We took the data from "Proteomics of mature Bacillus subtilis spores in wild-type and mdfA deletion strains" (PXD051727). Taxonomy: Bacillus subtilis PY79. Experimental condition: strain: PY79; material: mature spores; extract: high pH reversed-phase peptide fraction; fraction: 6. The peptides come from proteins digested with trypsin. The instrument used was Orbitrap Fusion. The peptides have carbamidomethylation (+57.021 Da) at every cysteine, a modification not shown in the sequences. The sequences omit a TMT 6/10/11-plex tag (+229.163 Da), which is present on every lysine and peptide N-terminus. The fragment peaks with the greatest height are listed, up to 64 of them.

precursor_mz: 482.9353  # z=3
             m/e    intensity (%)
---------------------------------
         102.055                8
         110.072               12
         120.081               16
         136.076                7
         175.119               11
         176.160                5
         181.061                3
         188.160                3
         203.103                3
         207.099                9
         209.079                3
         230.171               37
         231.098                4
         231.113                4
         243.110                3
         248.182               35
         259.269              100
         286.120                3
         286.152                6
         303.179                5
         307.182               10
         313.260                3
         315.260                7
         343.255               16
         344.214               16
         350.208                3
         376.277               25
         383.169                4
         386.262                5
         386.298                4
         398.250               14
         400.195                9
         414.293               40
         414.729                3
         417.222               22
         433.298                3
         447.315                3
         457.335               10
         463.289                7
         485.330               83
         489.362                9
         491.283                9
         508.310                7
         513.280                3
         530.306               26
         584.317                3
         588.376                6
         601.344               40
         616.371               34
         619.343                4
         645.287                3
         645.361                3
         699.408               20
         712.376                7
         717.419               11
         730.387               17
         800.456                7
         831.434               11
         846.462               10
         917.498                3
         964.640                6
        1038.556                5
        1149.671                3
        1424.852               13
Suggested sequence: LAAMTEALNQR
Certainty: high, 99%
Modified residues: only the fixed ones
Chemical formula: C58[13C]4H108N17[15N]O19S
Share of listed intensity explained: 56%
Cleavages seen: 10 of 10
Protein's organism: Bacillus subtilis
Residues whose order the peaks leave open: none
Explained peaks:
immonium E 102.055
y1 175.119
int(TE-28) 203.103
tag ion 230.171
int(TE) 231.098
int(NQ) 243.110
y2-17 286.152
y2 303.179
a1 315.260
b1 343.255
a2 386.298
y3-17 400.195
b2 414.293
y3 417.222
a3 457.335
b3 485.330
y4-17 513.280
y4 530.306
y5-17 584.317
a4 588.376
y5 601.344
b4 616.371
b5-18 699.408
y6-18 712.376
b5 717.419
y6 730.387
y7 831.434
b6 846.462
b7 917.498